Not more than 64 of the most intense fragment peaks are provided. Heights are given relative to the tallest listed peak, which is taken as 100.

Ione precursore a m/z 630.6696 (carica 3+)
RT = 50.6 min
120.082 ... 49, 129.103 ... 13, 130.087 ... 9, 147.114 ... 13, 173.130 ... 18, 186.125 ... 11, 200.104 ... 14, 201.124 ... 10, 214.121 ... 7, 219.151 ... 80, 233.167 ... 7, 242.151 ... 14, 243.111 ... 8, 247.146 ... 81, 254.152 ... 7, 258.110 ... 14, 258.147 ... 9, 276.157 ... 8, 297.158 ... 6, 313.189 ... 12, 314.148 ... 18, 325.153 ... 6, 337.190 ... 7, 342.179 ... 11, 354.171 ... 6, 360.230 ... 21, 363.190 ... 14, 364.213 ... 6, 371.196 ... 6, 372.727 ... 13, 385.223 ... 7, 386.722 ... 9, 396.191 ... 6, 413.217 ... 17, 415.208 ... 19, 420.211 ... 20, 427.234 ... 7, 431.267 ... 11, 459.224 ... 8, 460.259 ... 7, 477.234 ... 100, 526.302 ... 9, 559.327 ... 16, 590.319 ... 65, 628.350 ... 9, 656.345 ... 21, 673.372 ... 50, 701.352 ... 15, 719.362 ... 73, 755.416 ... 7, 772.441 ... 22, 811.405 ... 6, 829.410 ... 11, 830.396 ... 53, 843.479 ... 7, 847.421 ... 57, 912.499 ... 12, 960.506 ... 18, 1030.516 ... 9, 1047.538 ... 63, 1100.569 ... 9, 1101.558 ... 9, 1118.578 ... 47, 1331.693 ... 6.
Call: VFIAQNVASLQELGGSEK (confidence 99%)
Modifications: none; Formula: C83H136N22O28; Theoretical neutral mass: 1888.9894 Da; Mass error: -1.3 ppm; Share of listed intensity explained: 92%; Bonds covered: 16 of 17; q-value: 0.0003; Precursor neutral mass: 1888.987 Da; Cleavage: one end was not made by the enzyme; Stretches of unproven order: V1-F2
Peak labels: 120.082: Imm-F, 129.103: y1-18, 130.087: y1-17, 147.114: y1, 173.130: int. SL-28, 186.125: int. NV-28, 200.104: int. AQ, 201.124: int. SL, 214.121: int. NV, 219.151: a2, 242.151: int. LQ, 243.111: int. QN, 247.146: b2, 258.110: int. QE, 258.147: y2-18, 276.157: y2, 313.189: int. IAQ, 314.148: int. AQN, 342.179: int. QNV, 360.230: b3, 363.190: y3, 371.196: int. LQE, 413.217: int. AQNV, 415.208: y8-18^2+, 420.211: y4, 427.234: int. IAQN, 431.267: b4, 459.224: y5-18, 460.259: int. FIAQ, 477.234: y5, 559.327: b5, 590.319: y6, 656.345: b6-17, 673.372: b6, 701.352: y7-18, 719.362: y7, 755.416: b7-17, 772.441: b7, 829.410: y8-18, 830.396: y8-17, 843.479: b8, 847.421: y8, 912.499: b9-18, 960.506: y9, 1030.516: y10-17, 1047.538: y10, 1100.569: y11-18, 1101.558: y11-17, 1118.578: y11, 1331.693: y13

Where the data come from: The protease here was trypsin. Tandem mass spectra were obtained on Orbitrap Exploris 480 by means of HCD fragmentation.